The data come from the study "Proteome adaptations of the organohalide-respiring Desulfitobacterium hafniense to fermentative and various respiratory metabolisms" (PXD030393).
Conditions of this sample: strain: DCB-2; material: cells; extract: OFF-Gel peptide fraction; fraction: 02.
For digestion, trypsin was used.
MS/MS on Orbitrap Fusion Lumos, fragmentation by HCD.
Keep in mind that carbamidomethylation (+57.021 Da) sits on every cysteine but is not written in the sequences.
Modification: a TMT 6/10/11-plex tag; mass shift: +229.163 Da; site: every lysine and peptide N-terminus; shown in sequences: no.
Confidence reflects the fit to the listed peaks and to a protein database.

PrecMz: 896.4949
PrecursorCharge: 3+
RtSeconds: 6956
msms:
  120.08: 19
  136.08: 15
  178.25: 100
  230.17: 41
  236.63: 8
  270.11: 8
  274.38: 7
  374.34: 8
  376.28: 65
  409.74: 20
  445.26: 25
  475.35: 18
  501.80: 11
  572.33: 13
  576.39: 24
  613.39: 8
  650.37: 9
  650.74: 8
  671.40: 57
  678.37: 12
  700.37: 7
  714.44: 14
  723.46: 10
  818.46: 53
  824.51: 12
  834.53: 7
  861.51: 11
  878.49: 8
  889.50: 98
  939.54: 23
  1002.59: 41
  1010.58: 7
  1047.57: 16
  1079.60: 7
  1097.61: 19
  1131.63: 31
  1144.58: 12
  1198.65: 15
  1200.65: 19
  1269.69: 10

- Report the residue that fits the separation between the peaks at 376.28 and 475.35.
  The gap amounts to 99.07; the matching residue is valine (V) at residue mass 99.07.

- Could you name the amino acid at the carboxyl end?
  K, that is, lysine.

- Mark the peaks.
  376.28 y1 | 475.35 y2 | 576.39 y3 | 723.46 y4 | 824.51 y5 | 939.54 y6 | 1010.58 y7 | 1097.61 y8 | 1198.65 y9 | 1269.69 y10 | 572.33 b4 | 671.40 b5 | 818.46 b6 | 889.50 b7 | 1002.59 b8 | 1131.63 b9 | 1079.60 y8-H2O | 1200.65 b10-H2O | 861.51 a7 | 120.08 immonium F | 230.17 tag ion

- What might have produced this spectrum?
  PSTGVFALESVTATSADTFTVK
Posterior probability: 99%

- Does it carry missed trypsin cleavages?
  It has none.

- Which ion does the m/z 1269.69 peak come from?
  m/z 1269.69 = y10; the last 10 residues (ATSADTFTVK), charge 1+.